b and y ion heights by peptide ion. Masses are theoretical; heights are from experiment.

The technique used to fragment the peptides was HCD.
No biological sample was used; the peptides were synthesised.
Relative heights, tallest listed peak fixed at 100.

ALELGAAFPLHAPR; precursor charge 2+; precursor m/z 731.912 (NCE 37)
175.119 [6.0] [y1] | 185.128 [69.0] [b2] | 272.172 [21.0] [y2] | 314.171 [32.0] [b3]
343.209 [19.0] [y3] | 419.240 [16.0] [y7 2+] | 427.255 [1.0] [b4] | 480.268 [15.0] [y4]
484.277 [3.0] [b5] | 490.277 [2.0] [y9 2+] | 518.788 [2.0] [y10 2+] | 555.314 [4.0] [b6]
575.330 [2.0] [y11 2+] | 593.352 [7.0] [y5] | 626.351 [2.0] [b7] | 690.405 [91.0] [y6]
837.473 [42.0] [y7] | 908.510 [46.0] [y8] | 979.547 [28.0] [y9] | 1036.569 [100.0] [y10]
1149.653 [31.0] [y11] | 1278.695 [12.0] [y12]

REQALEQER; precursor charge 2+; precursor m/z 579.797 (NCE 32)
175.119 [100.0] [y1] | 286.151 [15.0] [b2] | 304.162 [7.0] [y2] | 364.190 [7.0] [b6 2+]
414.210 [10.0] [b3] | 432.220 [35.0] [y3] | 485.247 [17.0] [b4] | 561.263 [7.0] [y4]
598.331 [32.0] [b5] | 727.373 [46.0] [b6] | 745.384 [9.0] [y6] | 855.432 [18.0] [b7]
873.442 [14.0] [y7] | 984.474 [49.0] [b8] | 1002.485 [30.0] [y8]

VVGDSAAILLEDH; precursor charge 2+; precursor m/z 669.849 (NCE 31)
156.077 [34.0] [y1] | 199.144 [55.0] [b2] | 256.166 [10.0] [b3] | 271.104 [18.0] [y2]
371.193 [9.0] [b4] | 400.146 [20.0] [y3] | 458.225 [5.0] [b5] | 513.230 [33.0] [y4]
529.262 [3.0] [b6] | 600.299 [5.0] [b7] | 620.314 [3.0] [y12 2+] | 626.314 [46.0] [y5]
713.383 [3.0] [b8] | 739.398 [25.0] [y6] | 810.436 [30.0] [y7] | 881.473 [16.0] [y8]
968.505 [22.0] [y9] | 1083.532 [8.0] [y10] | 1140.553 [100.0] [y11] | 1239.622 [8.0] [y12]

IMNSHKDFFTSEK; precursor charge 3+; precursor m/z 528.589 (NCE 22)
147.113 [6.1] [y1] | 245.132 [9.1] [b2] | 413.697 [3.0] [b7 2+] | 464.235 [6.1] [y4]
487.232 [3.0] [b8 2+] | 501.251 [9.1] [y8 2+] | 569.780 [6.1] [y9 2+] | 611.304 [6.1] [y5]
613.296 [9.1] [y10 2+] | 670.318 [100.0] [y11 2+] | 719.327 [3.0] [b12 2+] | 735.838 [72.7] [y12 2+]
758.372 [3.0] [y6] | 873.399 [3.0] [y7]

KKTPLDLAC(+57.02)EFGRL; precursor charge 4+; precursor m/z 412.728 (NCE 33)
129.102 [10.0] [b2 2+] | 132.102 [5.0] [y1] | 246.650 [6.0] [y4 2+] | 257.197 [2.0] [b2]
288.203 [3.0] [y2] | 342.208 [11.0] [b6 2+] | 345.224 [100.0] [y3] | 358.245 [4.0] [b3]
398.750 [15.0] [b7 2+] | 434.269 [13.0] [b8 2+] | 492.293 [66.0] [y4] | 514.284 [4.0] [b9 2+]
578.805 [2.0] [b10 2+] | 621.336 [15.0] [y5] | 683.409 [9.0] [b6] | 781.366 [2.0] [y6]
796.493 [4.0] [b7] | 867.530 [6.0] [b8]

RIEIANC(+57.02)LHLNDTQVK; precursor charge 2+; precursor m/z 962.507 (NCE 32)
147.113 [10.0] [y1] | 246.181 [15.0] [y2] | 399.235 [12.0] [b3] | 475.287 [31.0] [y4]
554.290 [42.0] [b9 2+] | 583.356 [10.0] [b5] | 590.314 [12.0] [y5] | 610.832 [21.0] [b10 2+]
667.854 [33.0] [b11 2+] | 697.399 [9.0] [b6] | 704.357 [25.0] [y6] | 725.367 [59.0] [b12 2+]
775.891 [33.0] [b13 2+] | 817.441 [27.0] [y7] | 839.920 [100.0] [b14 2+] | 857.430 [14.0] [b7]
889.454 [55.0] [b15 2+] | 954.500 [29.0] [y8] | 970.514 [53.0] [b8] | 1107.573 [46.0] [b9]
1220.657 [24.0] [b10] | 1449.727 [44.0] [b12] | 1550.774 [7.0] [b13]

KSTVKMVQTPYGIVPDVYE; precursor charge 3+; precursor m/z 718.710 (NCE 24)
148.060 [29.0] [y1] | 311.124 [86.0] [y2] | 410.192 [3.0] [y3] | 416.250 [4.0] [b4]
622.272 [37.0] [y5] | 632.342 [3.0] [b11 2+] | 660.853 [7.0] [b12 2+] | 717.395 [36.0] [b13 2+]
721.340 [7.0] [y6] | 766.929 [100.0] [b14 2+] | 774.454 [2.0] [b7] | 815.455 [1.0] [b15 2+]
872.969 [42.0] [b16 2+] | 891.446 [1.0] [y8] | 902.513 [2.0] [b8] | 922.503 [80.0] [b17 2+]
1003.560 [4.0] [b9] | 1004.035 [14.0] [b18 2+]

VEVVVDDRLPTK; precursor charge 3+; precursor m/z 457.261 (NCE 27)
147.113 [5.0] [y1] | 229.118 [38.0] [b2] | 307.703 [2.0] [y5 2+] | 328.187 [9.0] [b3]
345.213 [4.0] [y3] | 365.216 [12.0] [y6 2+] | 422.730 [3.0] [y7 2+] | 472.264 [18.0] [y8 2+]
521.798 [36.0] [y9 2+] | 571.332 [100.0] [y10 2+] | 614.398 [4.0] [y5] | 635.854 [44.0] [y11 2+]
729.425 [5.0] [y6] | 844.452 [15.0] [y7] | 943.521 [25.0] [y8] | 1042.589 [7.0] [y9]

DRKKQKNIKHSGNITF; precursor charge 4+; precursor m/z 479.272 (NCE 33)
166.086 [100.0] [y1] | 267.134 [20.0] [y2] | 272.135 [1.0] [b2] | 328.696 [3.0] [b5 2+]
380.218 [2.0] [y3] | 380.572 [3.0] [b9 3+] | 392.743 [10.0] [b6 2+] | 400.230 [1.0] [b3]
426.258 [2.0] [b10 3+] | 449.764 [3.0] [b7 2+] | 455.269 [2.0] [b11 3+] | 474.276 [7.0] [b12 3+]
506.307 [14.0] [b8 2+] | 512.290 [91.0] [b13 3+] | 528.325 [3.0] [b4] | 549.985 [55.0] [b14 3+]
570.354 [5.0] [b9 2+] | 583.667 [19.0] [b15 3+] | 638.883 [3.0] [b10 2+] | 656.384 [2.0] [b5]
682.399 [2.0] [b11 2+] | 710.910 [3.0] [b12 2+] | 767.932 [24.0] [b13 2+] | 824.474 [3.0] [b14 2+]

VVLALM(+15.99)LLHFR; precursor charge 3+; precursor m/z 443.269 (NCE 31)
175.119 [30.0] [y1] | 199.144 [74.0] [b2] | 312.228 [4.0] [b3] | 322.187 [42.0] [y2]
343.211 [3.0] [y5 2+] | 416.729 [29.0] [y6 2+] | 459.246 [90.0] [y3] | 473.271 [67.0] [y7 2+]
508.789 [42.0] [y8 2+] | 565.331 [38.0] [y9 2+] | 572.330 [79.0] [y4] | 614.865 [8.0] [y10 2+]
685.414 [100.0] [y5] | 832.450 [50.0] [y6] | 945.534 [22.0] [y7] | 1016.571 [16.0] [y8]

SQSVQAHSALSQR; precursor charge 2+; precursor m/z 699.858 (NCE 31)
216.098 [40.0] [b2] | 303.130 [16.0] [b3] | 390.210 [15.0] [y3] | 499.262 [13.0] [y9 2+]
503.294 [10.0] [y4] | 548.797 [34.0] [y10 2+] | 574.331 [14.0] [y5] | 592.313 [67.0] [y11 2+]
661.363 [49.0] [y6] | 798.422 [78.0] [y7] | 869.459 [100.0] [y8] | 997.517 [96.0] [y9]
1009.506 [9.0] [b10] | 1096.586 [12.0] [y10] | 1183.618 [37.0] [y11]

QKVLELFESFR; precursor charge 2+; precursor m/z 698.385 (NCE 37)
175.119 [25.0] [y1] | 257.161 [9.0] [b2] | 322.187 [8.0] [y2] | 356.229 [27.0] [b3]
409.219 [27.0] [y3] | 538.262 [13.0] [y4] | 634.356 [2.0] [y10 2+] | 685.330 [37.0] [y5]
798.414 [58.0] [y6] | 927.457 [64.0] [y7] | 1040.541 [100.0] [y8] | 1139.609 [80.0] [y9]

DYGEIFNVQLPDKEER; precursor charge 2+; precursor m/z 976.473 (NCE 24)
175.119 [13.3] [y1] | 279.098 [13.3] [b2] | 304.162 [26.7] [y2] | 433.204 [6.7] [y3]
465.162 [46.7] [b4] | 561.299 [26.7] [y4] | 578.246 [20.0] [b5] | 614.320 [6.7] [y10 2+]
687.854 [26.7] [y11 2+] | 725.314 [13.3] [b6] | 744.396 [26.7] [y12 2+] | 773.379 [100.0] [y6]
837.428 [26.7] [y14 2+] | 839.357 [6.7] [b7] | 886.463 [33.3] [y7] | 918.960 [46.7] [y15 2+]
938.425 [33.3] [b8] | 1014.521 [60.0] [y8] | 1066.484 [6.7] [b9] | 1113.590 [26.7] [y9]
1179.568 [13.3] [b10] | 1227.633 [33.3] [y10] | 1374.701 [40.0] [y11] | 1487.785 [6.7] [y12]